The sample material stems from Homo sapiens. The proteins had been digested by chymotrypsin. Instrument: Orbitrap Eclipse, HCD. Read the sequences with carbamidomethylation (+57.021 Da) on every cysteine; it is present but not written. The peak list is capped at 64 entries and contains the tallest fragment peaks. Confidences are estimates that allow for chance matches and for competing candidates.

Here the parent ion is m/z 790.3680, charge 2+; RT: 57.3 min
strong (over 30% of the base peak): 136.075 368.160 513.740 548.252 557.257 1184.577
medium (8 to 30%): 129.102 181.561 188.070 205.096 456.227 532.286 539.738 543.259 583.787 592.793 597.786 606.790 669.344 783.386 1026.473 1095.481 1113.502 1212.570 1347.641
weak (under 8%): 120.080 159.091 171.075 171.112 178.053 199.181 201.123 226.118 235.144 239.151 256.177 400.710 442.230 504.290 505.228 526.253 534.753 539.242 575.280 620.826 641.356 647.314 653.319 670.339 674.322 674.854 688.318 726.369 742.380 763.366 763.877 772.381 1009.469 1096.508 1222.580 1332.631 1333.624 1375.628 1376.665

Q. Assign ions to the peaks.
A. 205.10 -> y1 +W, 368.16 -> y2 +Y, 256.18 -> b2 +VR, 532.29 -> b4 +FE, 669.34 -> b5 +H, 726.37 -> b6 +G, 783.39 -> b7 +G, 456.23 -> b8(2+) +Q, 1026.47 -> b9 +D, 513.74 -> b9(2+), 1113.50 -> b10 +S, 557.26 -> b10(2+), 1212.57 -> b11 +V, 606.79 -> b11(2+), 1375.63 -> b12 +Y, 688.32 -> b12(2+), 239.15 -> b2-NH3, 505.23 -> b9-NH3(2+), 548.25 -> b10-H2O(2+), 597.79 -> b11-H2O(2+), 504.29 -> a4, 1184.58 -> a11, 1347.64 -> a12, 120.08 -> imm F, 136.08 -> imm Y, 159.09 -> imm W

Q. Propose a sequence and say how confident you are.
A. VRFEHGGQDSVYW
P(correct): 0.99